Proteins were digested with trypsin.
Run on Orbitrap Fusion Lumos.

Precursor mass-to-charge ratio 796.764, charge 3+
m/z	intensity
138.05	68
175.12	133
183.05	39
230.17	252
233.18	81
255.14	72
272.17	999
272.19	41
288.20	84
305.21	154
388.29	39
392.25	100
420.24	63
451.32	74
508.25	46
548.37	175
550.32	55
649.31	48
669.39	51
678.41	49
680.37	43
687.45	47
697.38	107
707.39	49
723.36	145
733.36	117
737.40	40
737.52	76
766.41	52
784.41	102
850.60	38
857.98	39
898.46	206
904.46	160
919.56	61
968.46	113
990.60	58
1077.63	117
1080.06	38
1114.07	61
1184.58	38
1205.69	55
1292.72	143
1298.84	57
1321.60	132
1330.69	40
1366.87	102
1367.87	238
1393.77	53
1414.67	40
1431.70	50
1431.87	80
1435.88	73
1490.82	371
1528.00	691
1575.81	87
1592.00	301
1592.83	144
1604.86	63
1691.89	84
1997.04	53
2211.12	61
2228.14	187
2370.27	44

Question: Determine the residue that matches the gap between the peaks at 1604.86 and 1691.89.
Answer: Observed 87.03, residue mass 87.03, matched to serine (S).

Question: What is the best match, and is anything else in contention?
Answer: [TMTpro]-STGFSNPTSQSASQRPK[TMTpro] [secure]

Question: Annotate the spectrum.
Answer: y1 +K[TMTpro] 451.32; y2 +P 548.37; y5 +SQR 919.56; y6 +A 990.60; y7 +S 1077.63; y8 +Q 1205.69; y9 +S 1292.72; y10 +T 1393.77; y11 +P 1490.82; y12 +N 1604.86; y13 +S 1691.89; y16 +TGF 1997.04; b1 +[TMTpro]-S 392.25; b3 +TG 550.32; b4 +F 697.38; b5 +S 784.41; b6 +N 898.46; y3-NH3 687.45; y11-NH3^2 737.40; b5-H2O 766.41; a4 669.39; whole tag 305.21

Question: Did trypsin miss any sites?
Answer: Missed cleavages: none.

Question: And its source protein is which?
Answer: Coiled-coil domain containing 28A (Ccdc28a, Q8CEI3), residues 34 to 50.